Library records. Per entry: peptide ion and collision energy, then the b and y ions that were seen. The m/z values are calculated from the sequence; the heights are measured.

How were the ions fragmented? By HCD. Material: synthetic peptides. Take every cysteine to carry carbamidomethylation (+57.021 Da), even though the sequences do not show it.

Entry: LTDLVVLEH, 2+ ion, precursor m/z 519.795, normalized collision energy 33
- {156.077, 100} y1
- {215.139, 74} b2
- {285.119, 60} y2
- {330.166, 80} b3
- {398.203, 80} y3
- {443.250, 11} b4
- {497.272, 87} y4
- {542.318, 10} b5
- {596.340, 69} y5
- {641.387, 8} b6
- {709.424, 31} y6
- {824.451, 80} y7
- {925.499, 44} y8

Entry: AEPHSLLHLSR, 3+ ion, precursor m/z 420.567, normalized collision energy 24
- {175.119, 2} y1
- {201.087, 30} b2
- {256.651, 11} y4²⁺
- {262.151, 6} y2
- {375.235, 19} y3
- {413.251, 21} y7²⁺
- {443.233, 2} b8²⁺
- {481.780, 51} y8²⁺
- {512.294, 15} y4
- {530.307, 100} y9²⁺
- {625.378, 6} y5
- {738.462, 6} y6
- {825.494, 28} y7

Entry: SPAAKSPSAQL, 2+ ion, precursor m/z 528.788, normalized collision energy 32
- {132.102, 37} y1
- {185.092, 100} b2
- {228.134, 1} b5²⁺
- {256.129, 69} b3
- {260.160, 32} y2
- {320.177, 6} b7²⁺
- {327.166, 42} b4
- {331.198, 5} y3
- {363.693, 10} b8²⁺
- {399.211, 32} b9²⁺
- {418.230, 2} y4
- {455.261, 30} b5
- {463.241, 35} b10²⁺
- {485.272, 39} y10²⁺
- {515.282, 32} y5
- {542.293, 48} b6
- {602.314, 16} y6
- {639.346, 9} b7
- {726.378, 31} b8
- {730.409, 27} y7
- {797.415, 98} b9
- {801.446, 38} y8
- {872.484, 63} y9
- {925.474, 32} b10
- {969.536, 2} y10

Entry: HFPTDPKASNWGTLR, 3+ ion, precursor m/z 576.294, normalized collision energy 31
- {175.119, 7} y1
- {285.135, 74} b2
- {412.208, 1} b7²⁺
- {446.272, 8} y4
- {516.783, 13} y9²⁺
- {565.309, 100} y10²⁺
- {598.262, 36} b5
- {622.823, 3} y11²⁺
- {632.352, 9} y5
- {673.347, 3} y12²⁺
- {695.315, 1} b6
- {721.873, 50} y13²⁺
- {746.394, 6} y6
- {795.407, 10} y14²⁺
- {833.426, 18} y7
- {904.464, 39} y8
- {1032.558, 4} y9
- {1129.611, 11} y10

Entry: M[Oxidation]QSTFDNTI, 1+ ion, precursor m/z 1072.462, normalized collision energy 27
- {276.101, 100} b2
- {363.133, 26} b3
- {464.181, 32} b4
- {609.288, 12} y5
- {611.249, 15} b5
- {710.336, 17} y6
- {726.276, 52} b6
- {797.368, 15} y7
- {840.319, 34} b7
- {941.367, 35} b8

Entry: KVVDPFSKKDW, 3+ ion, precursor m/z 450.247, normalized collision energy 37
- {205.097, 18} y1
- {228.171, 9} b2
- {320.124, 16} y2
- {327.239, 20} b3
- {405.711, 9} y6²⁺
- {442.266, 75} b4
- {448.219, 68} y3
- {454.237, 100} y7²⁺
- {511.751, 14} y8²⁺
- {539.319, 14} b5
- {576.314, 32} y4
- {663.346, 84} y5
- {686.387, 7} b6
- {810.414, 45} y6
- {901.514, 2} b8
- {907.467, 30} y7
- {1022.494, 7} y8

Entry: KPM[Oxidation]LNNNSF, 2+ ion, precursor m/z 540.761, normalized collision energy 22
- {166.086, 38} y1
- {226.155, 6} b2
- {253.118, 35} y2
- {357.684, 1} b6²⁺
- {367.161, 3} y3
- {373.190, 4} b3
- {414.705, 34} b7²⁺
- {458.221, 100} b8²⁺
- {481.204, 2} y4
- {486.274, 6} b4
- {595.247, 2} y5
- {600.317, 7} b5
- {708.331, 1} y6
- {714.360, 18} b6
- {828.403, 47} b7
- {855.367, 2} y7
- {915.435, 45} b8

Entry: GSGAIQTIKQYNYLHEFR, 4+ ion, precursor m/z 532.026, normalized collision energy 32
- {145.061, 57} b2
- {175.119, 18} y1
- {202.082, 7} b3
- {226.119, 3} y3²⁺
- {273.119, 8} b4
- {294.648, 33} y4²⁺
- {322.187, 32} y2
- {351.190, 9} y5²⁺
- {386.203, 14} b5
- {432.722, 10} y6²⁺
- {451.230, 35} y3
- {466.570, 9} y10³⁺
- {489.743, 4} y7²⁺
- {537.947, 5} y12³⁺
- {571.275, 17} y8²⁺
- {580.634, 20} y13³⁺
- {588.289, 100} y4
- {618.328, 34} y14³⁺
- {642.007, 20} y15³⁺
- {661.015, 54} y16³⁺
- {699.352, 50} y10²⁺
- {701.373, 39} y5
- {755.894, 23} y11²⁺
- {806.418, 39} y12²⁺
- {864.436, 23} y6
- {870.447, 25} y13²⁺
- {978.479, 17} y7
- {1141.542, 13} y8
- {1269.601, 9} y9
- {1397.696, 6} y10

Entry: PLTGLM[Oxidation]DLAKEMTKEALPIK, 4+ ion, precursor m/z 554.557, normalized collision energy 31
- {147.113, 34} y1
- {211.144, 43} b2
- {260.197, 4} y2
- {312.192, 8} b3
- {357.250, 45} y3
- {369.213, 4} b4
- {399.758, 3} y7²⁺
- {450.282, 4} y8²⁺
- {470.334, 6} y4
- {482.297, 15} b5
- {491.290, 4} y13³⁺
- {515.802, 7} y9²⁺
- {541.371, 17} y5
- {558.953, 3} b15³⁺
- {578.644, 3} y15³⁺
- {580.323, 4} y10²⁺
- {582.632, 4} b16³⁺
- {593.313, 5} b11²⁺
- {616.339, 7} y16³⁺
- {620.327, 4} b17³⁺
- {629.333, 4} b6
- {635.346, 22} y17³⁺
- {644.371, 12} y11²⁺
- {652.678, 4} b18³⁺
- {669.028, 100} y18³⁺
- {670.413, 26} y6
- {679.889, 27} y12²⁺
- {690.372, 4} b19³⁺
- {706.723, 15} y19³⁺
- {736.431, 10} y13²⁺
- {744.360, 19} b7
- {773.404, 2} b14²⁺
- {793.945, 21} y14²⁺
- {798.508, 7} y7
- {837.926, 2} b15²⁺
- {857.444, 3} b8
- {867.462, 17} y15²⁺
- {873.444, 6} b16²⁺
- {899.556, 5} y8
- {924.004, 3} y16²⁺
- {928.481, 4} b9
- {929.986, 6} b17²⁺
- {952.515, 13} y17²⁺
- {1003.039, 4} y18²⁺
- {1030.597, 3} y9
- {1159.639, 3} y10